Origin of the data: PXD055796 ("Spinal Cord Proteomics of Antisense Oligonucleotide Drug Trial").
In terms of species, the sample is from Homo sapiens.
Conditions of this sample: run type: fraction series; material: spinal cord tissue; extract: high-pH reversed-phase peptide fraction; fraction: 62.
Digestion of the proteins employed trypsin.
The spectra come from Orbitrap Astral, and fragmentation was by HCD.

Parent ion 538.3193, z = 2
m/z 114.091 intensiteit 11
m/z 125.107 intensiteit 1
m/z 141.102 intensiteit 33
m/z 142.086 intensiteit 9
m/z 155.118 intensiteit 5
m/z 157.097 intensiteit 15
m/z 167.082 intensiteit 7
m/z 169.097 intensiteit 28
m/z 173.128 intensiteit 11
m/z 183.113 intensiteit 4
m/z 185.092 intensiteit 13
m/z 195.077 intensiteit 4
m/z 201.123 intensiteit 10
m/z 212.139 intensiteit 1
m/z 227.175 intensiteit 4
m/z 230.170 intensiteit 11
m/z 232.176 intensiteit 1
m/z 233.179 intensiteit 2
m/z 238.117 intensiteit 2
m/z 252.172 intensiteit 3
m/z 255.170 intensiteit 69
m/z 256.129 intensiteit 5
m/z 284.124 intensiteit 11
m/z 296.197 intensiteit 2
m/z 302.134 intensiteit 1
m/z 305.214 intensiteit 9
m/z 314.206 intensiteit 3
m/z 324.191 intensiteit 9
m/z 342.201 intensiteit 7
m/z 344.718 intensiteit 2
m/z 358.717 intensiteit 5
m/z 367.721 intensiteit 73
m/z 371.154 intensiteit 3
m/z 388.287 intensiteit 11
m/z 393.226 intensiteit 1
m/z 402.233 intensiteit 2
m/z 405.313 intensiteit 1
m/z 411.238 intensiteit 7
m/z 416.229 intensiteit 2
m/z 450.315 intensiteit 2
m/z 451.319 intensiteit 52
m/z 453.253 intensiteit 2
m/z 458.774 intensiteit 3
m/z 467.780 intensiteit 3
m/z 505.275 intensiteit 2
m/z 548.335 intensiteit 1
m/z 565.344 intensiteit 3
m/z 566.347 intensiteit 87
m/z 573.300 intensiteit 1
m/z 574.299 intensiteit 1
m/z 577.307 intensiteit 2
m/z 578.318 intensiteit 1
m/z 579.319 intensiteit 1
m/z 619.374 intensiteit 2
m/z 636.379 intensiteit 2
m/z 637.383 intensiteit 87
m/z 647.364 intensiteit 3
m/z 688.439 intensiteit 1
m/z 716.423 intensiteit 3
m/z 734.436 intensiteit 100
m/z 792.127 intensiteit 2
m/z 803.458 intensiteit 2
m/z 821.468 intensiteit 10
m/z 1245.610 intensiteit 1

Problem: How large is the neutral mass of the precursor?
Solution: Evaluating 2 × (m/z − 1.00728) gives 1074.624 Da.

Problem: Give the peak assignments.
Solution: 451.319 y1, 566.347 y2, 637.383 y3, 734.436 y4, 367.721 y4^2, 821.468 y5, 411.238 y5^2, 467.780 y6^2, 142.086 b1, 255.170 b2, 342.201 b3, 548.335 y2-18, 619.374 y3-18, 716.423 y4-18, 358.717 y4-18^2, 803.458 y5-18, 402.233 y5-18^2, 458.774 y6-18^2, 324.191 b3-18, 114.091 a1, 227.175 a2, 314.206 a3, 141.102 internal PA-28, 157.097 internal SP-28, 167.082 internal SP-18, 169.097 internal PA, 173.128 internal LS-28, 183.113 internal LS-18, 185.092 internal SP, 201.123 internal LS, 238.117 internal SPA-18, 256.129 internal SPA, 284.124 internal PAD, 371.154 internal SPAD, 305.214 tag ion

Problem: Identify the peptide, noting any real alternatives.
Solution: [Acetyl]-VLSPADK[TMTpro]
ID confidence: secure

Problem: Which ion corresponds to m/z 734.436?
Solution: m/z 734.436 is identified as y4, representing the last 4 residues (PADK), charge 1+.

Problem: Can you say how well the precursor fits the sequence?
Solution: The theoretical m/z is 538.3196, which gives an error of -0.5 ppm.

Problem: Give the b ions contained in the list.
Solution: b1, b2 and b3.